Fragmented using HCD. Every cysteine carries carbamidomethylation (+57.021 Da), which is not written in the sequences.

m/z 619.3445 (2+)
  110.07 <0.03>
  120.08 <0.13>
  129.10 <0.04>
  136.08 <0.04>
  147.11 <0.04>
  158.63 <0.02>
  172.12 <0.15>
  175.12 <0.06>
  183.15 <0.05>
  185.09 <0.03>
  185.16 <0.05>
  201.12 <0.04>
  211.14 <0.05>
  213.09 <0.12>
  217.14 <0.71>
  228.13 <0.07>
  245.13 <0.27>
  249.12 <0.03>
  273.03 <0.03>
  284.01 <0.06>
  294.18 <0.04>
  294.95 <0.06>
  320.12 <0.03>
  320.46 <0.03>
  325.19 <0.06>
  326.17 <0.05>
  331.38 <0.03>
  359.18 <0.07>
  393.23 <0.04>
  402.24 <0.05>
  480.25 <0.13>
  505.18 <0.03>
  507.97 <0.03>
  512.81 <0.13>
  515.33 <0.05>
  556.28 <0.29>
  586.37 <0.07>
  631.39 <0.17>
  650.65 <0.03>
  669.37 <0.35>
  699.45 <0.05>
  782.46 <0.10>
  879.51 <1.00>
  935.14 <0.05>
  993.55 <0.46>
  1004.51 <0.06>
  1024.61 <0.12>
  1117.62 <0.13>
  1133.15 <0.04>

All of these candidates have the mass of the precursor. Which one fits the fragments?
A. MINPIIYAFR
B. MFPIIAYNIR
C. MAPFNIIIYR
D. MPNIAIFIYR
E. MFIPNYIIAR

Select A (MINPIIYAFR). Count the b and y ions that match: 9 for A, 2 for B, 1 for C, 2 for D and 1 for E.

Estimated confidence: 99%
Peaks accounted for: 120.08 [imm. F]; 136.08 [imm. Y]; 175.12 [y1]; 183.15 [PI-CO internal]; 211.14 [PI internal]; 217.14 [a2]; 228.13 [IN internal]; 245.13 [b2]; 325.19 [INP internal]; 359.18 [b3]; 393.23 [y3]; 556.28 [y4]; 669.37 [y5]; 782.46 [y6]; 879.51 [y7]; 993.55 [y8]